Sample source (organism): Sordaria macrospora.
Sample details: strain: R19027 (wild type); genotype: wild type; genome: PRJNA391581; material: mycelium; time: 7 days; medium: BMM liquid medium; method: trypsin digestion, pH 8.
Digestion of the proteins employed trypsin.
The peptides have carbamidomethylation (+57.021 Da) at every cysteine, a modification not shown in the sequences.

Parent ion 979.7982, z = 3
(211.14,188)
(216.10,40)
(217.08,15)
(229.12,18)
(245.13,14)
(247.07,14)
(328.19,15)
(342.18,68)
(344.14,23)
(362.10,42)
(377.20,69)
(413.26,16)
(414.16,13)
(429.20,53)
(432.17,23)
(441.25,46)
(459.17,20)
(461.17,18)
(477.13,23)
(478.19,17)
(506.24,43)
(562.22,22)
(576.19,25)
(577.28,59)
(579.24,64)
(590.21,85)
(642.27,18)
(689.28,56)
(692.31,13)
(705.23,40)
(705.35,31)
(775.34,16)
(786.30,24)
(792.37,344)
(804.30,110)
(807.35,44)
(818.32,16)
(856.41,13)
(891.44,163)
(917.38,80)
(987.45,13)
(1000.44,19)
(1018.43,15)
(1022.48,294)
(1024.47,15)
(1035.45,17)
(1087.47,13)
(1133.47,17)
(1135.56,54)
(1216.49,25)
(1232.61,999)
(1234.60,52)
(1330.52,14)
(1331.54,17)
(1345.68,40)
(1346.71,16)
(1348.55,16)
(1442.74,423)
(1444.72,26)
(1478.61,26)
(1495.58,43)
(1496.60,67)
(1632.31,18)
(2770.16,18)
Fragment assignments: 377.20 y3, 506.24 y4, 577.28 y5, 705.35 y6, 792.37 y7, 891.44 y8, 1022.48 y9, 1135.56 y10, 1232.61 y11, 1345.68 y12, 1442.74 y13, 461.17 b4, 576.19 b5, 689.28 b6, 804.30 b7, 917.38 b8, 1018.43 b9, 1133.47 b10, 1348.55 b12, 775.34 y7-NH3, 786.30 b7-H2O, 1000.44 b9-H2O, 1216.49 b11-H2O, 1331.54 b12-NH3, 1478.61 b13-NH3, 216.10 internal-TN, 217.08 internal-TD, 229.12 internal-DL, 245.13 internal-FP, 247.07 internal-DM, 342.18 internal-PLM, 344.14 internal-DDL, 362.10 internal-DMD, 441.25 internal-PLMV, 459.17 internal-DDLD, 477.13 internal-DMDD, 478.19 internal-DTNF
Suggested sequence: VDMDDLDITDTNFPLPLMVSQAETEK
Certainty: 99%
Alternatives: none
Mods: none
Formula: C126H201N29O47S2
Monoisotopic mass: 2936.3671 Da
Mass error: +1.9 ppm
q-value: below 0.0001
Protein match: FAD-binding domain-containing protein (SMACR_02762, A0A8S8ZFP4)
Species: Sordaria macrospora
Precursor neutral mass: 2936.373 Da